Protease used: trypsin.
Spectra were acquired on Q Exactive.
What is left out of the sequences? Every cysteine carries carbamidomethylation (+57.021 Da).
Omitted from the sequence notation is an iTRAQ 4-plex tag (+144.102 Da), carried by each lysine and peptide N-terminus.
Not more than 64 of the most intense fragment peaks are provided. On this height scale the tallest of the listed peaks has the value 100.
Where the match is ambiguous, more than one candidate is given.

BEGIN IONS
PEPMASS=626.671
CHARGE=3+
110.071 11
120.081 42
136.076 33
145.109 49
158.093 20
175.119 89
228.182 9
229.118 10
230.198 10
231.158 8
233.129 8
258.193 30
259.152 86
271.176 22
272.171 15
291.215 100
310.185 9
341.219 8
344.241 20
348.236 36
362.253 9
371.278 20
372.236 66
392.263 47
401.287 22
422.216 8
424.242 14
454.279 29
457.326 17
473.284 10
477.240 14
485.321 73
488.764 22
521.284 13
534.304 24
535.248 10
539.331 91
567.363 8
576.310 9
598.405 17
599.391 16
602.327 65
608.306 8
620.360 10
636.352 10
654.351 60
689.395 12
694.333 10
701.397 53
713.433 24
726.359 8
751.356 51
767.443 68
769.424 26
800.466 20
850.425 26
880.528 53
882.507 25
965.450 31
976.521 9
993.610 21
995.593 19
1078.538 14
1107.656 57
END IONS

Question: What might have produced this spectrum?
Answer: LSQEVVLDVGCPYVR (confident, 99%)

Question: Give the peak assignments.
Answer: 175.119 -> y1 | 534.304 -> y4 | 694.333 -> y5 | 751.356 -> y6 | 850.425 -> y7 | 965.450 -> y8 | 1078.538 -> y9 | 258.193 -> b1 | 473.284 -> b3 | 602.327 -> b4 | 701.397 -> b5 | 800.466 -> b6 | 158.093 -> y1-NH3 | 230.198 -> a1 | 136.076 -> Imm-Y | 145.109 -> intact tag

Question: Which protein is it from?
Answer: Alpha-mannosidase 2C1 (Man2c1, Q91W89), residues 782 to 796.

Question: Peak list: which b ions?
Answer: b1, b3, b4, b5 and b6.

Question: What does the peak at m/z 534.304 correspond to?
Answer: That's y4 at m/z 534.304, in other words the last 4 residues (PYVR), charge 1+.